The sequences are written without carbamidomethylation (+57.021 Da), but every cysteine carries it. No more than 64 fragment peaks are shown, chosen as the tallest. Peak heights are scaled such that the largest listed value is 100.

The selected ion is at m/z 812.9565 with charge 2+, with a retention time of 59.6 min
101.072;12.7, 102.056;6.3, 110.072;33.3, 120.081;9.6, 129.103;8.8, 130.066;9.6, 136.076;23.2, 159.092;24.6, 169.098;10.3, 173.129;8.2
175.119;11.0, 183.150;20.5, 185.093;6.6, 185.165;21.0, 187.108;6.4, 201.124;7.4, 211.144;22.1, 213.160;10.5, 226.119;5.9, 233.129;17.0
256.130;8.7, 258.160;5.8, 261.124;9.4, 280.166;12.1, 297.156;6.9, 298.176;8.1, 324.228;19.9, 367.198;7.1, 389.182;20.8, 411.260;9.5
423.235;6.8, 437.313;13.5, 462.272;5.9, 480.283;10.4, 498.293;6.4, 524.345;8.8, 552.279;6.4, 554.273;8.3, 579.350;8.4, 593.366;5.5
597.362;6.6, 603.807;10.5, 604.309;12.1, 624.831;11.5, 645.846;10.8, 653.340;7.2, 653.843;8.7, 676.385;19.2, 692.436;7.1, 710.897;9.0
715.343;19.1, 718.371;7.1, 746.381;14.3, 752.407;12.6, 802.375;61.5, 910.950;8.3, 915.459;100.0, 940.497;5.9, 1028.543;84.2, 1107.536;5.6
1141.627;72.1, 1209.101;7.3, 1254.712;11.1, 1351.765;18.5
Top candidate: VSSPILIISYETFR (confidence 0.99)
Formula: C76H121N17O22; Monoisotopic mass: 1623.8872 Da; Backbone bonds with an ion: 11 of 13; Protein: DNA repair and recombination protein RAD54-like (RAD54L, Q92698); Organism: Homo sapiens
Peak annotations:
- imm(E), 102.056
- imm(F), 120.081
- imm(Y), 136.076
- b2-H2O, 169.098
- internal-IS-CO, 173.129
- y1, 175.119
- internal-PI-CO, 183.150
- internal-SP, 185.093
- b2, 187.108
- internal-IS, 201.124
- internal-PI, 211.144
- b3-H2O, 256.130
- internal-SPI-H2O, 280.166
- internal-SPI, 298.176
- internal-PIL, 324.228
- internal-SPIL, 411.260
- y3, 423.235
- internal-PILI, 437.313
- y4, 552.279
- b6-H2O, 579.350
- b6, 597.362
- y11²⁺, 676.385
- b7-H2O, 692.436
- y12-H2O²⁺, 710.897
- y5, 715.343
- y6, 802.375
- y7, 915.459
- y8, 1028.543
- y9, 1141.627
- y10, 1254.712
- y11, 1351.765

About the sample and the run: The biological material was derived from Homo sapiens. Experimental condition: strain: U2OS; material: cells; method: Q Exactive HF; fraction: F6. Digested with trypsin. Fragmentation used: HCD.